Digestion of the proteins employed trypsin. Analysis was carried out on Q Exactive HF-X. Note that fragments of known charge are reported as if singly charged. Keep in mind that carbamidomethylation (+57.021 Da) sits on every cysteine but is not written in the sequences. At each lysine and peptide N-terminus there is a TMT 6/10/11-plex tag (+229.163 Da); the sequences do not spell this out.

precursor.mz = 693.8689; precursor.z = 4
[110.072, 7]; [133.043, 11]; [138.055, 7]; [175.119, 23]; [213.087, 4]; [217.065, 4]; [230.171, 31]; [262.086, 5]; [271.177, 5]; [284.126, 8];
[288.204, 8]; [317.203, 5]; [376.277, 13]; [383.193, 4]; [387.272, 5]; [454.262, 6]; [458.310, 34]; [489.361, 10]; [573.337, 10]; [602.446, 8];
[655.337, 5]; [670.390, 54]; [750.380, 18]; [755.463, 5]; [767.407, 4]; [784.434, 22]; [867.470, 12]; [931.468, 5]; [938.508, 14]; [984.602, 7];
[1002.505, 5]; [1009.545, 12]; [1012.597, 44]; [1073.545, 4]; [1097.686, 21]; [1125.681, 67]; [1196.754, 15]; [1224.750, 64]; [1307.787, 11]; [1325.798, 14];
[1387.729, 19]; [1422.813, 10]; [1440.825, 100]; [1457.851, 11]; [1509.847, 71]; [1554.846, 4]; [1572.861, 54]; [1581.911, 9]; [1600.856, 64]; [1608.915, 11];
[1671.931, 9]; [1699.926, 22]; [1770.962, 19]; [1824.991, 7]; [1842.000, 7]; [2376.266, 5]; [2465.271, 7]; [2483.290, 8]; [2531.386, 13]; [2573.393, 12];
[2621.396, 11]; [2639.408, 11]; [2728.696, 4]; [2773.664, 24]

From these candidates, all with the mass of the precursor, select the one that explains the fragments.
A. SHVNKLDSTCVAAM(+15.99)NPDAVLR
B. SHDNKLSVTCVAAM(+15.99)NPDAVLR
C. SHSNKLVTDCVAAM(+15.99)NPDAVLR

Choose C, SHSNKLVTDCVAAM(+15.99)NPDAVLR.

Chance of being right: 0.99
Fragment annotation: 110.072 Imm-H, 133.043 Imm-C(cam), 175.119 y1, 213.087 PD internal, 230.171 intact tag, 262.086 M(+15.99)N internal, 271.177 y2-17, 284.126 PDA internal, 288.204 y2, 317.203 b1, 383.193 PDAV internal, 387.272 y3, 454.262 b2, 458.310 y4, 573.337 y5, 655.337 b4, 670.390 y6, 767.407 y7-17, 784.434 y7, 867.470 y8-64, 931.468 y8, 938.508 y9-64, 984.602 a5, 1002.505 y9, 1009.545 y10-64, 1012.597 b5, 1073.545 y10, 1097.686 a6, 1125.681 b6, 1196.754 a7, 1224.750 b7, 1307.787 b8-18, 1325.798 b8, 1422.813 b9-18, 1440.825 b9, 1572.861 a10, 1600.856 b10, 1671.931 a11, 1699.926 b11, 1770.962 b12, 1842.000 b13